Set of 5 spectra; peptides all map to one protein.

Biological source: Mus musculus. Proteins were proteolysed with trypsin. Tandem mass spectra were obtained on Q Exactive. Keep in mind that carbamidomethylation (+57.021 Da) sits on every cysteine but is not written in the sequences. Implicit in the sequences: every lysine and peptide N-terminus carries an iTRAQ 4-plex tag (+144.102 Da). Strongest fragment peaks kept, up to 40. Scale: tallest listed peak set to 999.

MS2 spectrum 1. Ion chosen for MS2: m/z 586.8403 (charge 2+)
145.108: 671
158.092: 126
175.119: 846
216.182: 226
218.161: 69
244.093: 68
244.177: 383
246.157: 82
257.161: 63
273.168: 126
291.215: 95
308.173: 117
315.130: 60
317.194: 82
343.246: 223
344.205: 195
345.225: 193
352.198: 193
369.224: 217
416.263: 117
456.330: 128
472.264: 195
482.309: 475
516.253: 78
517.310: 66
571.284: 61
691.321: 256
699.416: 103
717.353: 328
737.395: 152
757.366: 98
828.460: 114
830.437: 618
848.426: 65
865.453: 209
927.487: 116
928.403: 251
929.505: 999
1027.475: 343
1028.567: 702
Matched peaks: y1 +R = 175.119 | y3 +AV = 345.225 | y6 +ENE = 717.353 | y7 +L = 830.437 | y8 +V = 929.505 | b1 +V = 244.177 | b2 +V = 343.246 | b3 +L = 456.330 | b5 +EN = 699.416 | b6 +E = 828.460 | y1-17 = 158.092 | y2-17 = 257.161 | y5-17 = 571.284 | a1 = 216.182 | internal-EN = 244.093 | internal-NEA = 315.130 | intact tag = 145.108
Match: VVLENEAVR
Confidence: confident, 99%
Competing matches: none

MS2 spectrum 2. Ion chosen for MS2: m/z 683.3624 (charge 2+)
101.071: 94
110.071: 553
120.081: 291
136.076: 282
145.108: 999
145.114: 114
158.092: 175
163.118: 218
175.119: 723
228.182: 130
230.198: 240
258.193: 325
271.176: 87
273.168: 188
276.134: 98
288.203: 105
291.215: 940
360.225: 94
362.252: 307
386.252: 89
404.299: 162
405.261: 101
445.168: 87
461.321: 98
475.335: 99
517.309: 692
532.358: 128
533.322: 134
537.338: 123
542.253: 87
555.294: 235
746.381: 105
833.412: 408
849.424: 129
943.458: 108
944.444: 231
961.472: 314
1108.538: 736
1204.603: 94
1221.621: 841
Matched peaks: y1 +R = 175.119 | y2 +L = 288.203 | y4 +QT = 517.309 | y6 +ND = 746.381 | y7 +S = 833.412 | y8 +Q = 961.472 | y9 +F = 1108.538 | b1 +L = 258.193 | b2 +F = 405.261 | b3 +Q = 533.322 | b6 +SND = 849.424 | y1-17 = 158.092 | y2-17 = 271.176 | y8-18 = 943.458 | y8-17 = 944.444 | a1 = 230.198 | internal-FQ = 276.134 | internal-QSND = 445.168 | Imm-Q = 101.071 | Imm-F = 120.081 | intact tag = 145.108
Match: LFQSNDQTLR
Confidence: confident, 99%
Competing matches: none

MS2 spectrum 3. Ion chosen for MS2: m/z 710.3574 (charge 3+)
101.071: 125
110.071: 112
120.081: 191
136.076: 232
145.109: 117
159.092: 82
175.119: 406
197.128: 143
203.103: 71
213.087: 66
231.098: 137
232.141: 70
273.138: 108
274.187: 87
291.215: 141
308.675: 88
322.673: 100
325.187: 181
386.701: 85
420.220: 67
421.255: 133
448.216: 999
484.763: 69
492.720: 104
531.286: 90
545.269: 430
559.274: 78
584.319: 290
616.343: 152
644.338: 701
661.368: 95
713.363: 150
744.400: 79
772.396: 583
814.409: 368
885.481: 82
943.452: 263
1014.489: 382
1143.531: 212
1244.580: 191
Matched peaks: y1 +R = 175.119 | y2 +V = 274.187 | y3 +F = 421.255 | y4 +Y = 584.319 | y5 +E = 713.363 | y6 +T = 814.409 | y7 +E = 943.452 | y8 +A = 1014.489 | y9 +E = 1143.531 | y10 +T = 1244.580 | b1 +S = 232.141 | b3 +SE = 448.216 | b4 +P = 545.269 | b5 +V = 644.338 | b6 +Q = 772.396 | b7 +L = 885.481 | a3 = 420.220 | a5 = 616.343 | a6 = 744.400 | internal-PV = 197.128 | internal-TE-28 = 203.103 | internal-TE-18 = 213.087 | internal-TE = 231.098 | internal-PVQ = 325.187 | Imm-Q = 101.071 | Imm-F = 120.081 | Imm-Y = 136.076 | intact tag = 145.109
Match: SSEPVQLTEAETEYFVR
Confidence: confident, 99%
Competing matches: none

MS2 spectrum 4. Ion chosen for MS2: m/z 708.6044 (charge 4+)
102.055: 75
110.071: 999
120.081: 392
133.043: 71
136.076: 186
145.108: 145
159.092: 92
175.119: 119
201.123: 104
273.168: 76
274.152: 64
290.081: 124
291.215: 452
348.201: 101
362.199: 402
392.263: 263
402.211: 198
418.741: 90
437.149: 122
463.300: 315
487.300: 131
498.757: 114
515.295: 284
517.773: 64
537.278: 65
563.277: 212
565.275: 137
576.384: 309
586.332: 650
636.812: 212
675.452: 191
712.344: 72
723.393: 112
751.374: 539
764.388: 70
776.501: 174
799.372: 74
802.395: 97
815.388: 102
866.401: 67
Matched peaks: y1 +K = 291.215 | y2 +T = 392.263 | y3 +A = 463.300 | y4 +L = 576.384 | y5 +V = 675.452 | y6 +T = 776.501 | b1 +E = 274.152 | b3 +AG = 402.211 | b4 +L = 515.295 | b5 +A = 586.332 | b6 +H = 723.393 | b6^2 = 362.199 | b7^2 +L = 418.741 | b8^2 +C = 498.757 | b9^2 +E = 563.277 | b10^2 +F = 636.812 | b13^2 +IED = 815.388 | a4 = 487.300 | internal-TV = 201.123 | internal-CE = 290.081 | internal-CEF = 437.149 | Imm-E = 102.055 | Imm-H = 110.071 | Imm-F = 120.081 | Imm-C(cam) = 133.043 | intact tag = 145.108
Match: EAGLAHLCEFIEDCEHTVLATK
Confidence: confident, 99%
Competing matches: none

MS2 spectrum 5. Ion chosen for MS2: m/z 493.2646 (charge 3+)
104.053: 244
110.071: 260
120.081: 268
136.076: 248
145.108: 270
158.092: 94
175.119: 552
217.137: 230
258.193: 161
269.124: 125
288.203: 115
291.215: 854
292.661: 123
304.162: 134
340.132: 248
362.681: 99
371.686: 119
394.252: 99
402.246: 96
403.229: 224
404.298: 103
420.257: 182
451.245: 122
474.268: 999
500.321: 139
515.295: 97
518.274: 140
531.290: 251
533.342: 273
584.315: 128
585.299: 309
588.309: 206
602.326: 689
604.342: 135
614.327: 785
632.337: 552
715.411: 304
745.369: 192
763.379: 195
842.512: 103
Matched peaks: y1 +R = 175.119 | y2 +E = 304.162 | y3 +V = 403.229 | y5 +QA = 602.326 | y6 +L = 715.411 | b1 +I = 258.193 | b3 +TD = 474.268 | b4 +G = 531.290 | b5 +T = 632.337 | b6 +M = 763.379 | y1-17 = 158.092 | y5-18 = 584.315 | y5-17 = 585.299 | y5-18^2 = 292.661 | b5-18 = 614.327 | b6-18 = 745.369 | a5 = 604.342 | Imm-M = 104.053 | intact tag = 145.108
Match: ITDGTMLQAVER
Confidence: confident, 99%
Competing matches: none

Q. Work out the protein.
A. Coatomer subunit gamma-2 (Copg2, Q9QXK3).

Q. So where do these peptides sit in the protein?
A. LFQSNDQTLR (76-85), ITDGTMLQAVER (131-142), EAGLAHLCEFIEDCEHTVLATK (433-454), VVLENEAVR (480-488), SSEPVQLTEAETEYFVR (630-646).

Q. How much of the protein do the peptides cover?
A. 8% of the sequence (70 out of 871 residues).